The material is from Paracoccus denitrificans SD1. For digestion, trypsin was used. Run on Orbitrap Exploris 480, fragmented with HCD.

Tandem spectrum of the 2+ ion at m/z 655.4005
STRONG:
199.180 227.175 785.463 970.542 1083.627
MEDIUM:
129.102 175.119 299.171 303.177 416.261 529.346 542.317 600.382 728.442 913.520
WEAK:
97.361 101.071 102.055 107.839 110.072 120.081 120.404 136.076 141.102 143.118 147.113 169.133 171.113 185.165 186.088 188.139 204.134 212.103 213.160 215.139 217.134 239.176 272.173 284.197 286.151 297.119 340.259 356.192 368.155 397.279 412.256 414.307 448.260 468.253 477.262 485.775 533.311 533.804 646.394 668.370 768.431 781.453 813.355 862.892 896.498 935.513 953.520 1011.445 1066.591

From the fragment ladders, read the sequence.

Neutral precursor mass: 1308.786 Da, from m/z 655.4005 at charge 2+.

y series, reading in from the C-terminus, initial value water plus a proton (19.018):
y1 175.119: +156.101 = R
y2 303.177: +128.058 = Q
y3 416.261: +113.084 = L/I
y4 529.346: +113.085 = L/I
y5 600.382: +71.036 = A
y6 728.442: +128.060 = Q
y7 785.463: +57.021 = G
y8 913.520: +128.057 = Q
y9 970.542: +57.022 = G
y10 1083.627: +113.085 = L/I
From the final y ion to the whole peptide (MH+): 226.17 = a mass that would fit L/I + L/I

Reading from the N-terminal end, the b series starts at a proton (1.007):
b2 227.175: +226.168 = a mass that would fit L/I + L/I
b3 340.259: +113.084 = L/I
b4 397.279: +57.020 = G
b ion 781.453: +384.174 = a gap that this step does not resolve

From these steps alone: [226.168 Da]LGQGQALLQR. Mass does not tell L from I, so L stands for either.

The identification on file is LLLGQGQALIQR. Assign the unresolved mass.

LL accounts for the 226.168 gap (calc. 226.168).
Peptide mass: 1308.788 Da (calculated).

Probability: 99%
Identified fragments: imm Q = 101.07, LG-CO internal = 143.12, LG internal = 171.11, y1 = 175.12, GQ internal = 186.09, a2 = 199.18, b2 = 227.18, LLG internal = 284.20, y2-NH3 = 286.15, LGQ internal = 299.17, y2 = 303.18, b3 = 340.26, LGQG internal = 356.19, b4 = 397.28, LLGQ internal = 412.26, y3 = 416.26, y9-NH3++ = 477.26, y9++ = 485.78, y4 = 529.35, y10-NH3++ = 533.80, y10++ = 542.32, y5 = 600.38, prec-H2O++ = 646.39, y6 = 728.44, y7-NH3 = 768.43, b8 = 781.45, y7 = 785.46, y8-NH3 = 896.50, y8 = 913.52, y9-NH3 = 953.52, y9 = 970.54, y10-NH3 = 1066.59, y10 = 1083.63